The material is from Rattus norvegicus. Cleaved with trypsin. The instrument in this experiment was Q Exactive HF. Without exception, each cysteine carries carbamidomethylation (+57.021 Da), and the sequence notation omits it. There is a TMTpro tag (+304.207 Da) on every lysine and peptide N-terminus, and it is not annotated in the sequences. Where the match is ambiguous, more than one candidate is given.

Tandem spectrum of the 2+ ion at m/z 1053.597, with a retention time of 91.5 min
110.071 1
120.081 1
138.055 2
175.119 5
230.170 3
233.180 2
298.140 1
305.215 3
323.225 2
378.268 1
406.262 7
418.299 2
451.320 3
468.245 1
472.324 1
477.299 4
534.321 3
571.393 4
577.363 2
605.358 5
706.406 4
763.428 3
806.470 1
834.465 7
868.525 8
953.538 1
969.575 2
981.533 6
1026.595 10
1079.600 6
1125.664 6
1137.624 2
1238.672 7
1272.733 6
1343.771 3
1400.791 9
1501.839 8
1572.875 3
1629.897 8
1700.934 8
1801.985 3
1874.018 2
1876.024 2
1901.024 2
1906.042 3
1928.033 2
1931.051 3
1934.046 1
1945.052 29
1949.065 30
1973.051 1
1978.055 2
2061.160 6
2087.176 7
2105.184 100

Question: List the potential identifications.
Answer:
1. TAGATGAFVGTPAEVALIR (firm)

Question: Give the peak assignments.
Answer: y1 = 175.119 | y4 = 472.324 | y5 = 571.393 | y8 = 868.525 | y9 = 969.575 | y10 = 1026.595 | y11 = 1125.664 | y12 = 1272.733 | y13 = 1343.771 | y14 = 1400.791 | y15 = 1501.839 | y16 = 1572.875 | y17 = 1629.897 | y18 = 1700.934 | b1 = 406.262 | b2 = 477.299 | b3 = 534.321 | b4 = 605.358 | b5 = 706.406 | b6 = 763.428 | b7 = 834.465 | b8 = 981.533 | b10 = 1137.624 | b11 = 1238.672 | a1 = 378.268 | a4 = 577.363 | a7 = 806.470 | a8 = 953.538 | int PAE = 298.140 | int PAEVA = 468.245 | immonium F = 120.081 | tag ion = 305.215

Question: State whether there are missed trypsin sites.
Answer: There are none.

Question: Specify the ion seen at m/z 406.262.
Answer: m/z 406.262 is labelled b1, which refers to the first residue (T), charge 1+.